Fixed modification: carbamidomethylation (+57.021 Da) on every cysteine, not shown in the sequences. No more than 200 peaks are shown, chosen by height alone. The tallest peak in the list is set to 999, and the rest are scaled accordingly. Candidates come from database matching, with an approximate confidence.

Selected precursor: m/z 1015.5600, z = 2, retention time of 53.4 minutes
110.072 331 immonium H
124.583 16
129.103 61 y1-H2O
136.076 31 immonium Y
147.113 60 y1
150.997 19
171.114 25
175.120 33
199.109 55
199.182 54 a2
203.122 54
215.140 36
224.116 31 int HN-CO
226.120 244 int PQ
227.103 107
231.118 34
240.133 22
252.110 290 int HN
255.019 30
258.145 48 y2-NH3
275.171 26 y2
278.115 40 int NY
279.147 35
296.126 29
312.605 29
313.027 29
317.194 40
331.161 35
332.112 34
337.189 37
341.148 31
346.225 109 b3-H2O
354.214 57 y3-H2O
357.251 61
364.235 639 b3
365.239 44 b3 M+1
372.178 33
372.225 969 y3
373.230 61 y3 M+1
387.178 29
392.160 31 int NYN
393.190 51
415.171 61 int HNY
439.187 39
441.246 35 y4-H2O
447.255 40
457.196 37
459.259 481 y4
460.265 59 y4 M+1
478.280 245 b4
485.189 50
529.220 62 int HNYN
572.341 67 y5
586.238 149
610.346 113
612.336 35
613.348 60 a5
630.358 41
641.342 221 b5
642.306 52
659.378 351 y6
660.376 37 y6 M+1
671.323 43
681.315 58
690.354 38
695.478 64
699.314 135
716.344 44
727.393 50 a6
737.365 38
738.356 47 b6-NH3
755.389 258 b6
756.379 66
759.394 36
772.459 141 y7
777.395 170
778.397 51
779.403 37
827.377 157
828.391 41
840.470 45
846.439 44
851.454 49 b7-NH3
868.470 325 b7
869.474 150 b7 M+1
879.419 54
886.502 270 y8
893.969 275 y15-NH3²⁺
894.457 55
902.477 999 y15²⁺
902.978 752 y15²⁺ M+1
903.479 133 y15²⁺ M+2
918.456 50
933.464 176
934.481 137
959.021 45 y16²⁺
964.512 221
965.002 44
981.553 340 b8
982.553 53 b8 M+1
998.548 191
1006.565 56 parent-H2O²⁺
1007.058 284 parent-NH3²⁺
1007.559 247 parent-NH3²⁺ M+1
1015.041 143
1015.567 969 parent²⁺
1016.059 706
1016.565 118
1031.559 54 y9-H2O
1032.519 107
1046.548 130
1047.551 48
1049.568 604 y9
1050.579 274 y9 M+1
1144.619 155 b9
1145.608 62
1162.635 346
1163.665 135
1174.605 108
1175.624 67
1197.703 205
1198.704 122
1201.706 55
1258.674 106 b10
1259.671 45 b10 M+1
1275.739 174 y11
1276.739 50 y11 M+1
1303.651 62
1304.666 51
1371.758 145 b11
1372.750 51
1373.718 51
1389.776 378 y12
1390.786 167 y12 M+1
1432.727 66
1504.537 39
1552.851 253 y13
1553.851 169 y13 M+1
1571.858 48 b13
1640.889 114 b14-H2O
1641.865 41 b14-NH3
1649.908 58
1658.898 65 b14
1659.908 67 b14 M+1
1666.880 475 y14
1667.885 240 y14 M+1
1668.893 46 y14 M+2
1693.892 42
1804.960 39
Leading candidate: LIHNYNLIYNLSLSPQK - 0.99
Chemical formula: C94H148N24O26
Calculated mass: 2029.0997 Da
Precursor mass error: +2.8 ppm
Matched intensity: 69%
Bonds covered: 16 of 16
Organism: Homo sapiens
Observed mass: 2029.105 Da

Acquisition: Sample organism: Homo sapiens. For digestion, trypsin was used. MS/MS fragmentation: HCD.